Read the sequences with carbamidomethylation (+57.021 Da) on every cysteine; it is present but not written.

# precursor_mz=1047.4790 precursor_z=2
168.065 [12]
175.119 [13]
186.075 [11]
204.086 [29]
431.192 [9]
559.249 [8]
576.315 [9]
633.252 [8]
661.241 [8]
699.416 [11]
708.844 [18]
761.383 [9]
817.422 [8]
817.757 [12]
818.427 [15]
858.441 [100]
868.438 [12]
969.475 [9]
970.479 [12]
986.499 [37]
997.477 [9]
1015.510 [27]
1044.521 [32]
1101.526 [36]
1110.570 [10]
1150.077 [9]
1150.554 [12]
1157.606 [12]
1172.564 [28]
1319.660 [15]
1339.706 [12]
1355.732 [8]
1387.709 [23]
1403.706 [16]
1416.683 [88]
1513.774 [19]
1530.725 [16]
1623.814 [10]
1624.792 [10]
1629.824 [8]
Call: GIDDYNPFADQPGGASSQVR
Match confidence: firm, 99%
Mods: none
Bonds covered: 8 of 19
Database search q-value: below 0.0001
Protein match: Secretory carrier-associated membrane protein (A0A7M7QBN5)
Residues: 34-53
Precursor neutral mass: 2092.943 Da
Order not fixed by the main ion series: G1-Y5, P7-F8, G13-V19
Assignments:
| m/z | ion |
|---|---|
| 175.119 | y1 |
| 431.192 | internal PFAD |
| 559.249 | internal PFADQ |
| 661.241 | b6-NH3 |
| 708.844 | y14++ |
| 761.383 | y8 |
| 858.441 | y9 |
| 969.475 | y10-NH3 |
| 986.499 | y10 |
| 1101.526 | y11 |
| 1172.564 | y12 |
| 1416.683 | y14 |
| 1530.725 | y15 |

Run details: Sample source (organism): Nasonia vitripennis. Proteins were digested with trypsin. The mass spectrometer was Q Exactive HF.